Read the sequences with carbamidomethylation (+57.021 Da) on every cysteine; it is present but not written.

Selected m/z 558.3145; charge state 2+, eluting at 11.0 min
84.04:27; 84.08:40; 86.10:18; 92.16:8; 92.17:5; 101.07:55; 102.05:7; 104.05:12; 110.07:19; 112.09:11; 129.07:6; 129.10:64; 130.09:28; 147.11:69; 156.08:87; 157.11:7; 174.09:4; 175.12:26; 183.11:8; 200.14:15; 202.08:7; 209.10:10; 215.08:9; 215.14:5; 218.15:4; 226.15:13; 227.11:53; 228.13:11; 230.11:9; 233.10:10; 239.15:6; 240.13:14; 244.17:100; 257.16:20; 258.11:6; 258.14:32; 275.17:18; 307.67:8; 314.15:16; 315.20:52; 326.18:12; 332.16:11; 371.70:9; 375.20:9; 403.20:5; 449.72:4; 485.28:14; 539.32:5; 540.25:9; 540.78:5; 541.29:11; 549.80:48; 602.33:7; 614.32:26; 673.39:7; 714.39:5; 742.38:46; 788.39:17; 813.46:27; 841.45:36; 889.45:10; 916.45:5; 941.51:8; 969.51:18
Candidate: RQTVEQVQK (almost certain)
Modified residues: none
Chemical formula: C46H82N16O16
Share of listed intensity explained: 48%
Residues the ladder does not order: R1-V4
Ions assigned:
84.04:27 <imm(E-H2O)>; 84.08:40 <imm(K-NH3)>; 86.10:18 <?>; 92.16:8 <?>; 92.17:5 <?>; 101.07:55 <imm(Q)>; 102.05:7 <imm(E)>; 104.05:12 <?>; 110.07:19 <?>; 112.09:11 <imm(R-NH3)>; 129.07:6 <?>; 129.10:64 <y_1-H2O>; 130.09:28 <y_1-NH3>; 147.11:69 <y_1>; 156.08:87 <?>; 157.11:7 <?>; 174.09:4 <?>; 175.12:26 <?>; 183.11:8 <?>; 200.14:15 <?>; 202.08:7 <?>; 209.10:10 <?>; 215.08:9 <?>; 215.14:5 <?>; 218.15:4 <?>; 226.15:13 <?>; 227.11:53 <?>; 228.13:11 <?>; 230.11:9 <?>; 233.10:10 <?>; 239.15:6 <?>; 240.13:14 <?>; 244.17:100 <?>; 257.16:20 <y_2-H2O>; 258.11:6 <?>; 258.14:32 <y_2-NH3>; 275.17:18 <y_2>; 307.67:8 <b_5++>; 314.15:16 <?>; 315.20:52 <?>; 326.18:12 <?>; 332.16:11 <?>; 371.70:9 <b_6++>; 375.20:9 <?>; 403.20:5 <?>; 449.72:4 <?>; 485.28:14 <b_4>; 539.32:5 <?>; 540.25:9 <?>; 540.78:5 <?>; 541.29:11 <?>; 549.80:48 <parent-NH3++>; 602.33:7 <?>; 614.32:26 <b_5>; 673.39:7 <?>; 714.39:5 <a_6>; 742.38:46 <b_6>; 788.39:17 <?>; 813.46:27 <a_7>; 841.45:36 <b_7>; 889.45:10 <?>; 916.45:5 <?>; 941.51:8 <a_8>; 969.51:18 <b_8>

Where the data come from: The sample is from Mus musculus. Recorded for this sample: material: brain tryptic digest; dose: 100 ng peptide injected. Digestion was done with trypsin. Setup: Q Exactive, HCD.